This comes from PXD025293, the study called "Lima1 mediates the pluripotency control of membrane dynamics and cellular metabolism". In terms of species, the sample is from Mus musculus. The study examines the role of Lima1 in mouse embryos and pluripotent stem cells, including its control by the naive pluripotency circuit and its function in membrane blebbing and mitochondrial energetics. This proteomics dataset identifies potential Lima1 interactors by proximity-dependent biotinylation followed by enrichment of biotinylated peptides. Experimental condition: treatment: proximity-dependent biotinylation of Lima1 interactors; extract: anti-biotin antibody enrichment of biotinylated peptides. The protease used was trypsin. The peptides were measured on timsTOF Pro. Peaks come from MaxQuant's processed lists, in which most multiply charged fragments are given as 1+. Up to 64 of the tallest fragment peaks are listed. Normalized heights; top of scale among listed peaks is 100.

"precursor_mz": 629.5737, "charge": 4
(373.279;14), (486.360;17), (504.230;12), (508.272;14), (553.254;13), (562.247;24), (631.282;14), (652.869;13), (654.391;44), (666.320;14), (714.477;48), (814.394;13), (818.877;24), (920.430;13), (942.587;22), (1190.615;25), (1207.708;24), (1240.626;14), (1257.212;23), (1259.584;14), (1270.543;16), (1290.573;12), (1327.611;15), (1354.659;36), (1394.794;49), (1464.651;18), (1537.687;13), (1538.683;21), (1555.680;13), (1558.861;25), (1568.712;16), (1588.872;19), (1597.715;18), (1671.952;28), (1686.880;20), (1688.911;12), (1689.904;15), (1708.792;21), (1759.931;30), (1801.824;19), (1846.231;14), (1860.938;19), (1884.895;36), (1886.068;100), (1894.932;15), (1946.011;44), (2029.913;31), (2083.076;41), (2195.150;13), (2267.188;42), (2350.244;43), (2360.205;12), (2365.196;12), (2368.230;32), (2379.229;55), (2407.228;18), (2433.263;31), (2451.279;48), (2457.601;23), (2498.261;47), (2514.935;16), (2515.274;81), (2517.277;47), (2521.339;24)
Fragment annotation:
| m/z | ion |
|---|---|
| 373.279 | y3 +LIK |
| 486.360 | y4 +L |
| 714.477 | y6 +VE |
| 942.587 | y8 +EV |
| 1207.708 | y10 +HQ |
| 1688.911 | y14 |
| 1759.931 | y15 +A |
| 1946.011 | y16 +W |
| 2083.076 | y17 +H |
| 2267.188 | y19 +AL |
| 2368.230 | y20 +T |
| 1801.824 | b15 |
| 2029.913 | b17 +VE |
| 652.869 | y11-NH3++ |
| 2350.244 | y20-H2O |
| 1290.573 | b11-H2O |
| 1555.680 | b13-H2O |
| 2515.274 | precursor |
| 1689.904 | y14 isotope |
Putative peptide: M(ox)TALHWATEHNHQEVVELLIK 0.99
Modifications: oxidation on M1 | Calculated monoisotopic mass: 2514.2689 Da | Precursor error: -1.3 ppm | Backbone bonds with an ion: 11 of 20 | From protein: GA-binding protein subunit beta-1 (Gabpb1, Q00420) | Protein positions: 105-125 | Precursor neutral mass: 2514.266 Da | Order taken from the database: A3-L4, T8-N11, H12-Q13, E14-V15, V16-E17, L19-K21